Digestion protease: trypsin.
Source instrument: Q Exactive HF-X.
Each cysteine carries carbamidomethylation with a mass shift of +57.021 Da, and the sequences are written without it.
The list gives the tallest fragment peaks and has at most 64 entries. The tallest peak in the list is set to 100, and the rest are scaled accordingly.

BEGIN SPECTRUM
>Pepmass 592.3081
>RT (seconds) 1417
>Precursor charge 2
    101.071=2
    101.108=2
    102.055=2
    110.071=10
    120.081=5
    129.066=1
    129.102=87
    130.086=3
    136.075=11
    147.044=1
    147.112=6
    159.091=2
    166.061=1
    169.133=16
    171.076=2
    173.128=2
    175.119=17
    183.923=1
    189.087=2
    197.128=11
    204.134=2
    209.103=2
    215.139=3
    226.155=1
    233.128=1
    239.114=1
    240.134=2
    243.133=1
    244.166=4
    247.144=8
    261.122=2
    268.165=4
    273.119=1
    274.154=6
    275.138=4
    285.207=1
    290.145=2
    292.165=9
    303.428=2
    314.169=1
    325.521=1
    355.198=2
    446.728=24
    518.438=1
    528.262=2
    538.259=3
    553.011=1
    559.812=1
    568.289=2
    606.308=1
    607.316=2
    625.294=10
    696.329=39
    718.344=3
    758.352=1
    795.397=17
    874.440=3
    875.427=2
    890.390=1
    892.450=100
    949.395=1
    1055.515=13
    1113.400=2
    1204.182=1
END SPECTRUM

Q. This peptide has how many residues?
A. 10 residues long.

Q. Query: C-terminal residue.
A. Arginine, written R.

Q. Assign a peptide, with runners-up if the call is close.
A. KYPVASFTDR (99%)

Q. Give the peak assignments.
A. 101.108 a1; 120.081 imm F; 136.075 imm Y; 169.133 int PV-28; 175.119 y1; 197.128 int PV; 233.128 int YP-28; 261.122 int YP; 268.165 int PVA; 273.119 y2-17; 274.154 b2-18; 275.138 b2-17; 290.145 y2; 292.165 b2; 355.198 int PVAS; 446.728 y8(2+); 528.262 y9(2+); 538.259 y4; 625.294 y5; 696.329 y6; 795.397 y7; 874.440 y8-18; 875.427 y8-17; 892.450 y8; 1055.515 y9

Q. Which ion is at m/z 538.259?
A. You are looking at y4 at m/z 538.259, which corresponds to the last 4 residues (FTDR), charge 1+.

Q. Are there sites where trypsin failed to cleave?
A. Missed cleavages: 1; C-terminal to K1.

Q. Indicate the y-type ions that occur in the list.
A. y1, y2, y4, y5, y6, y7, y8 and y9.

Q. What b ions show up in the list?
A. b2.